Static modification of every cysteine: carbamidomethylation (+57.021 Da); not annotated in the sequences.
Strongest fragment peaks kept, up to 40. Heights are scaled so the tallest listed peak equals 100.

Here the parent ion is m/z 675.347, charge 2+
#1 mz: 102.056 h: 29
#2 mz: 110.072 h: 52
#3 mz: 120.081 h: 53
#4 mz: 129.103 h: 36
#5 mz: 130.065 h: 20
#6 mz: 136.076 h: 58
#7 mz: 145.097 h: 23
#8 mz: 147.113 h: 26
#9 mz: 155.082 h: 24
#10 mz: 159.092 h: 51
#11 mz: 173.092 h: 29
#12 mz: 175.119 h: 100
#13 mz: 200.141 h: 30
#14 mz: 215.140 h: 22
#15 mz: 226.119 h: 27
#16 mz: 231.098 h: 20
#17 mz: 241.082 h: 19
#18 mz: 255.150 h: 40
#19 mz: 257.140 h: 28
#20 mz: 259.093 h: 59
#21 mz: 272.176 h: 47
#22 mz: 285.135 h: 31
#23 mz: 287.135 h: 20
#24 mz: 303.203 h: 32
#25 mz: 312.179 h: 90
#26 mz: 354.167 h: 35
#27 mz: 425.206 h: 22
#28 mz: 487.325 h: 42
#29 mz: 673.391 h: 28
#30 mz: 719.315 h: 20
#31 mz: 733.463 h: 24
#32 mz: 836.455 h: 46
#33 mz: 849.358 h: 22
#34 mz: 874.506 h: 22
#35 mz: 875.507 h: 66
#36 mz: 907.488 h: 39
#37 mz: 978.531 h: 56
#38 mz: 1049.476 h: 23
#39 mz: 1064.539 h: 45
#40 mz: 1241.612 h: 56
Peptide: EEIAAYGVELQK (prob. 0.90)
Molecular formula: C60H96N14O21
Monoisotopic mass: 1348.6874 Da
Explained intensity: 31%
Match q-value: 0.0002
Protein match: DUF4201 domain-containing protein (Tb11.02.0210, Q386P9)
Species: Trypanosoma brucei
Stretches of unproven order: G7-Q11
Assigned peaks:
102.056	a1
129.103	y1-H2O
136.076	imm. Y
147.113	y1
231.098	a2
241.082	b2-H2O
259.093	b2
354.167	b3-H2O
425.206	b4-H2O
673.391	y6
836.455	y7
907.488	y8
978.531	y9

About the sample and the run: Organism(s): Trypanosoma brucei. Recorded for this sample: material: cells; time: bloodstream form. Proteins were digested with trypsin. The experiment used Q Exactive as its mass spectrometer. Note that fragments of known charge are reported as if singly charged.